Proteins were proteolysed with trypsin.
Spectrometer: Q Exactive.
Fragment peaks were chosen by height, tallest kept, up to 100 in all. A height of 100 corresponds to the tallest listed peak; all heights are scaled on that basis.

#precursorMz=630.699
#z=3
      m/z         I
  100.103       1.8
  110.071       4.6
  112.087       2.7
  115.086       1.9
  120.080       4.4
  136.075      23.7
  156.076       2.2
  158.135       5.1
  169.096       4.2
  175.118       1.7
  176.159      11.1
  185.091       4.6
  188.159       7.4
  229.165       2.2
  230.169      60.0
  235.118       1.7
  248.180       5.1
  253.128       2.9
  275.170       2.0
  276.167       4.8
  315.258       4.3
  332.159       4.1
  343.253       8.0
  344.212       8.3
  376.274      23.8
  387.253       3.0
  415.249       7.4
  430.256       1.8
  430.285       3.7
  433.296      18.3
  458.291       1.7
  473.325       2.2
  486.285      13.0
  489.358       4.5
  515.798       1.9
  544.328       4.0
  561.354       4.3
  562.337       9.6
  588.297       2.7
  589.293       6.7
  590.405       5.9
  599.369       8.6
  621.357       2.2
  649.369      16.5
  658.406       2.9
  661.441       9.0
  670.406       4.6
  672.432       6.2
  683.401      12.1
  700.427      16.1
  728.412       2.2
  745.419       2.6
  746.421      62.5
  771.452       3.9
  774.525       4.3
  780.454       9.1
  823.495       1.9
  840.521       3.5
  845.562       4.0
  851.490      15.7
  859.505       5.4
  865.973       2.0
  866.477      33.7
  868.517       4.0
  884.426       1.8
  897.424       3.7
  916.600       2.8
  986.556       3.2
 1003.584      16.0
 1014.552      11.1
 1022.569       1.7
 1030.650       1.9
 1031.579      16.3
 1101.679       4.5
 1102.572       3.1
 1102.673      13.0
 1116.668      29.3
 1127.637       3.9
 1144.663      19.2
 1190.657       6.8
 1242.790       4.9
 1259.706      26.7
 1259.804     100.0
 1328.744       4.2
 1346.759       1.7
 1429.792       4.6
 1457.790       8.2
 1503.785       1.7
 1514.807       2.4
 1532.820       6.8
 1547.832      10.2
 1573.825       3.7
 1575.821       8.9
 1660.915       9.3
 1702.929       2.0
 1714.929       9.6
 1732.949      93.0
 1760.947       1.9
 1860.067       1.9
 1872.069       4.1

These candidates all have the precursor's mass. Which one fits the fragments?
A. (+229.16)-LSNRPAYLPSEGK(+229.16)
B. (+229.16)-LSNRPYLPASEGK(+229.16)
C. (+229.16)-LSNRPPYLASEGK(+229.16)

(A)
How many b and y ions match? 22 for A, 15 for B and 15 for C.

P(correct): 99%
Matched peaks:
immonium R-NH3 112.087
immonium Y 136.075
intact tag 230.169
a1 315.258
internal-PAY 332.159
b1 343.253
y1 376.274
y6^2+ 430.256
b2 430.285
y2 433.296
b3 544.328
y3 562.337
b9^2+ 621.357
y4 649.369
a4 672.432
b4-NH3 683.401
b4 700.427
y5-H2O 728.412
y5 746.421
b5-NH3 780.454
a6 840.521
b6-NH3 851.490
y6 859.505
b6 868.517
a7 1003.584
b7-NH3 1014.552
y7 1022.569
b7 1031.579
a8 1116.668
b8-NH3 1127.637
b8 1144.663
y9 1190.657
b10 1328.744
y10 1346.759
a11 1429.792
b11 1457.790
b12 1514.807
y12 1547.832